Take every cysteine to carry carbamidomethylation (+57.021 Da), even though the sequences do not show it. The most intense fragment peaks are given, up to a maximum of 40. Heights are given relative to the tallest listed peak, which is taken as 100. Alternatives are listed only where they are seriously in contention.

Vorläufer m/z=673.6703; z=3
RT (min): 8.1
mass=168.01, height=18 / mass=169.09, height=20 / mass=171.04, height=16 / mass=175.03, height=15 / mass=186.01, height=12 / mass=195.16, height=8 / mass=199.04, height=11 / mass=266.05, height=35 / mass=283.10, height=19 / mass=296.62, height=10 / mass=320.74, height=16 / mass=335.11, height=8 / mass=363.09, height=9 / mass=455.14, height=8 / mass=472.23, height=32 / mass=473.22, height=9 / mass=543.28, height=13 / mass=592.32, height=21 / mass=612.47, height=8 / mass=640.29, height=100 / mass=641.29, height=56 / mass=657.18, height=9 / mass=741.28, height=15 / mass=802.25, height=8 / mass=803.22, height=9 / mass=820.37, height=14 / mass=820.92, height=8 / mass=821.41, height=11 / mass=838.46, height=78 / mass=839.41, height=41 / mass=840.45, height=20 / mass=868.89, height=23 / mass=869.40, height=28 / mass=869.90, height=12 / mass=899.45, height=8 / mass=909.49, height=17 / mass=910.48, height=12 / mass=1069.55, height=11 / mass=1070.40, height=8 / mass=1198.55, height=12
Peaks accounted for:
175.03,y1 +R
472.23,y4 +PVT
543.28,y5 +A
640.29,y6 +P
320.74,y6^2
741.28,y7 +T
838.46,y8 +P
909.49,y9 +A
1069.55,y10 +C
1198.55,y11 +E
869.40,y16^2
186.01,b2 +QG
283.10,b3 +P
168.01,b2-18
169.09,b2-17
266.05,b3-17
363.09,b4-17
455.14,y9^2 or y4-17
820.37,y15^2 or y8-18
473.22,y4 iso1
641.29,y6 iso1
839.41,y8 iso1
910.48,y9 iso1
1070.40,y10 iso1
First choice: QGPPPSEKECAPTPAPVTR - near certain
PTMs: only the fixed ones | Chemical formula: C86H139N25O29S | Calculated mass: 2017.9891 Da | Error: -0.0 ppm | Bonds covered: 11 of 18 | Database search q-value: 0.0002 | Protein: Ankyrin repeat domain-containing protein 11 (ANKRD11, Q6UB99) | Protein's organism: Homo sapiens | Order taken from the database: Q1-G2, P4-K8, P16-T18

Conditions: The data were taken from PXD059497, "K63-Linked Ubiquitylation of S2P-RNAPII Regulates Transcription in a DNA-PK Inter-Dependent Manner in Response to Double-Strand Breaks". Species sampled: Homo sapiens. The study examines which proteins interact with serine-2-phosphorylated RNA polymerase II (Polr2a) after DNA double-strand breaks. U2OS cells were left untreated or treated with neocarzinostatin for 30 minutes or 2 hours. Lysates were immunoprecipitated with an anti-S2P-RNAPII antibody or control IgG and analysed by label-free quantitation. Sample details: strain: U2OS; material: cell lysate immunoprecipitate; treatment: untreated control; antibody: control IgG; extract: immunoprecipitation, on-bead digestion. The peptides result from digestion with trypsin. For these measurements the instrument was Orbitrap Fusion Lumos and fragmentation was done by HCD. Fragment masses are of low resolution, good to about 0.5 m/z.